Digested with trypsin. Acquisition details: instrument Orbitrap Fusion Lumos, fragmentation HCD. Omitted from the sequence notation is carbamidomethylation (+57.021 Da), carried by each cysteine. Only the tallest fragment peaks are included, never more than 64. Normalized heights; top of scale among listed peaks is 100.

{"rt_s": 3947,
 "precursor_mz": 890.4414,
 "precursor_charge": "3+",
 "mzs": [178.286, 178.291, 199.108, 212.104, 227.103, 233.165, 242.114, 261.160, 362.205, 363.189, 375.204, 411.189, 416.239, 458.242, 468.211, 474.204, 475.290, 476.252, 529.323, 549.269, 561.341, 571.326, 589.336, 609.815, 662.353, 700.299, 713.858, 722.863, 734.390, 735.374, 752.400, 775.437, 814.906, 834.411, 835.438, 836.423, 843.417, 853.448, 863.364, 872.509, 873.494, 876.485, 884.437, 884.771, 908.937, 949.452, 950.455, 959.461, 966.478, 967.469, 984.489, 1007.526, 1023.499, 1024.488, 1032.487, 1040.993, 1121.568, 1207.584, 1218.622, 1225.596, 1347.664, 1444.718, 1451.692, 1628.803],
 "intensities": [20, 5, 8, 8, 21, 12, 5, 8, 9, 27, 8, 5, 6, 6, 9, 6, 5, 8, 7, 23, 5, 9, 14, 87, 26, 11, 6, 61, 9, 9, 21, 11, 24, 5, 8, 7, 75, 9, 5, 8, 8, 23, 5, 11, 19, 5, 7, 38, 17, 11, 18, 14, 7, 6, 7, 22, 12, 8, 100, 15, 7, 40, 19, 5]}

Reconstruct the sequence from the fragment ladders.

A precursor at m/z 890.4414 with charge 3+ means a neutral mass of 2668.302 Da.

Reading from the C-terminal end, the y series starts at water plus a proton (19.018):
y(n) 363.189: +344.171 = an unassigned stretch
y(n) 549.269: +186.080 = W
y(n) 662.353: +113.084 = L/I
y(n) 775.437: +113.084 = L/I
y(n) 876.485: +101.048 = T
y(n) 1007.526: +131.041 = M
y(n) 1121.568: +114.042 = N
y(n) 1218.622: +97.054 = P
y(n) 1347.664: +129.042 = E
y(n) 1444.718: +97.054 = P
y(n) 1628.803: +184.085 = a gap consistent with P + S
Intact peptide (MH+) less the final y ion: 1040.51 = an unassigned stretch

b ladder, read from the N-terminal end, beginning with a proton (1.007):
b2 261.160: +260.153 = a gap consistent with F + L/I
b3 375.204: +114.044 = N
b4 476.252: +101.048 = T
b5 589.336: +113.084 = L/I
b6 752.400: +163.064 = Y
b7 853.448: +101.048 = T
b8 984.489: +131.041 = M
b(n) 1225.596: +241.107 = an unassigned stretch
b(n) 1451.692: +226.096 = a gap consistent with E + P

The complement of y 1628.803 lies 57.02 from b 984.489: G

Putting the steps together: <gap 260.153>NTLYTMG<gap 184.085>PEPNMTLLW<gap 344.171>. This is not a full sequence. Mass does not tell L from I, so L stands for either.

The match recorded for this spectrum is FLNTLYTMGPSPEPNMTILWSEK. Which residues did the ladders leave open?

The gap of 260.153 is FL, calculated 260.152.
The gap of 184.085 is PS, calculated 184.085.
The gap of 344.171 is SEK, calculated 344.170.
Calculated mass 2668.292 Da; observed 2668.302 Da.

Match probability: 99%
Peak labels: 1218.622 = y10+, 609.815 = y10++, 843.417 = y15++, 722.863 = y12++, 1444.718 = y12+, 959.461 = y17++, 363.189 = y3+, 662.353 = y5+, 814.906 = y14++, 549.269 = y4+, 876.485 = y7+, 1040.993 = y18++, 227.103 = PE internal, 752.400 = b6+, 1451.692 = b13+, 908.937 = y16++, 984.489 = b8+, 966.478 = b8-H2O+, 1225.596 = b11+, 1007.526 = y8+, 589.336 = b5+, 1121.568 = y9+, 233.165 = a2+, 967.469 = b8-NH3+, 775.437 = y6+, 884.771 = prec-NH3+++, 571.326 = b5-H2O+, 734.390 = b6-H2O+, 735.374 = b6-NH3+, 853.448 = b7+, 476.252 = b4+, 261.160 = b2+, 199.108 = PE-CO internal, 212.104 = PN internal, 1207.584 = b11-H2O+, 375.204 = b3+, 835.438 = b7-H2O+, 1023.499 = b9-H2O+, 1032.487 = y18-NH3++, 950.455 = y17-H2O++, 1347.664 = y11+, 836.423 = b7-NH3+, 458.242 = b4-H2O+, 713.858 = y12-H2O++, 1024.488 = b9-NH3+, 242.114 = GPS internal, 561.341 = a5+, 834.411 = y15-H2O++, 1628.803 = y14+, 411.189 = PSPE internal, 884.437 = prec-H2O+++